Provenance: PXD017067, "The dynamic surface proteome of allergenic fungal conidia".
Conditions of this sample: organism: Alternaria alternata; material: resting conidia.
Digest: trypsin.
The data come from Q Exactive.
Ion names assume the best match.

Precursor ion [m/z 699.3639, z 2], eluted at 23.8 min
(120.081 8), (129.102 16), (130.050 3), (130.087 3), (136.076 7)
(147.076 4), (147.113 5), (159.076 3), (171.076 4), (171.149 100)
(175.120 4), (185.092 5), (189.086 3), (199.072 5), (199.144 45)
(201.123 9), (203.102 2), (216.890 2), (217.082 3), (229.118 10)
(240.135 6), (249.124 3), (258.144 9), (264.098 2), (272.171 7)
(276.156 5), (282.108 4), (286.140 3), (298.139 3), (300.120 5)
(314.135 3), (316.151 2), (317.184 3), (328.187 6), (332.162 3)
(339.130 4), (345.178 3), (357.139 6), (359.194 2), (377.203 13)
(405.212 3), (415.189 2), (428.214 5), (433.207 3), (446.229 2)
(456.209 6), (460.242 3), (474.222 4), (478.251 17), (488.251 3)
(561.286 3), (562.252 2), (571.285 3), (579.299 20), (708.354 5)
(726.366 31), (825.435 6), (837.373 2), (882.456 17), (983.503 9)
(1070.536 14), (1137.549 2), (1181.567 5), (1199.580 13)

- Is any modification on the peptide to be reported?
  No, none to report.

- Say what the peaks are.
  147.11 is y1, 276.16 is y2, 377.20 is y3, 478.25 is y4, 579.30 is y5, 726.37 is y6, 825.44 is y7, 882.46 is y8, 983.50 is y9, 1070.54 is y10, 1199.58 is y11, 199.14 is b2, 328.19 is b3, 129.10 is y1-H2O, 130.09 is y1-NH3, 258.14 is y2-H2O, 359.19 is y3-H2O, 460.24 is y4-H2O, 561.29 is y5-H2O, 708.35 is y6-H2O, 1181.57 is y11-H2O, 171.15 is a2, 159.08 is int(TG), 171.08 is int(ST-H2O), 185.09 is int(TT-H2O), 189.09 is int(ST), 199.07 is int(ES-H2O), 201.12 is int(VE-CO), 203.10 is int(TT), 217.08 is int(ES), 229.12 is int(VE), 249.12 is int(FT), 298.14 is int(VES-H2O), 316.15 is int(VES), 345.18 is int(STGV), 405.21 is int(TGVF), 120.08 is imm(F)

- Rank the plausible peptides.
  VVESTGVFTTTEK (secure, 99%)

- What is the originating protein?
  Glyceraldehyde-3-phosphate dehydrogenase (AA0117_g4733, A0A4Q4NLH0, Alternaria alternata), residues 133 to 145 (other genes whose proteins hold it: 13).